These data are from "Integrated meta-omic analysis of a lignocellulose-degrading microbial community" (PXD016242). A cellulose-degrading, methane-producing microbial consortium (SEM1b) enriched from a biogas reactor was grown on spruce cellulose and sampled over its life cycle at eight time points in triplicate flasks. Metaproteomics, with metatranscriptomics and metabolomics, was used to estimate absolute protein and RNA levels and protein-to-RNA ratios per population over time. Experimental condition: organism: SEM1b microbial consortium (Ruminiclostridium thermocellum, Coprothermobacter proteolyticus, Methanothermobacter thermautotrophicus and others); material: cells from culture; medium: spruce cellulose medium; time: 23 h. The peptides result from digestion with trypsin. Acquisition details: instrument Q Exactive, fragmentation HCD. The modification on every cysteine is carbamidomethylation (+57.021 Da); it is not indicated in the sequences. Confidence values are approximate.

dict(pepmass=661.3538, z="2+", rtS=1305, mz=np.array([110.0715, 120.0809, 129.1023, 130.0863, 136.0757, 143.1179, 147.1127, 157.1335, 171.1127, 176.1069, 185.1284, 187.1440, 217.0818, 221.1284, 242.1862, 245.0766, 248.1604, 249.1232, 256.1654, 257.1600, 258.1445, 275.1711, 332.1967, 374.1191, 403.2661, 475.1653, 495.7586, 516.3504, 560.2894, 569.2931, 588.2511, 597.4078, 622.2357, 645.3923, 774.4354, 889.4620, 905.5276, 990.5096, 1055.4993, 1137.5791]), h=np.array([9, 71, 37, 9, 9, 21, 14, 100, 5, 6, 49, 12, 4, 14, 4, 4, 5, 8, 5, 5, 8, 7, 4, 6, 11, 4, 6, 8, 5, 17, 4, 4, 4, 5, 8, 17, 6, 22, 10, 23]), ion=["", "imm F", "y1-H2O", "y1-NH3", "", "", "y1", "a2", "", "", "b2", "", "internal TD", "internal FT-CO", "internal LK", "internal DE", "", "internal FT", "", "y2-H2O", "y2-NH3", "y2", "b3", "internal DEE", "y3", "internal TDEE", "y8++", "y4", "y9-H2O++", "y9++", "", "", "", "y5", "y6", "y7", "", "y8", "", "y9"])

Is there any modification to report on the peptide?
No, there is none to report.

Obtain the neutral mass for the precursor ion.
Subtract 1.00728 from the m/z and multiply the result by 2: 1320.693 Da.

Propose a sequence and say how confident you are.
{"AIFTDEELKQK": 0.99}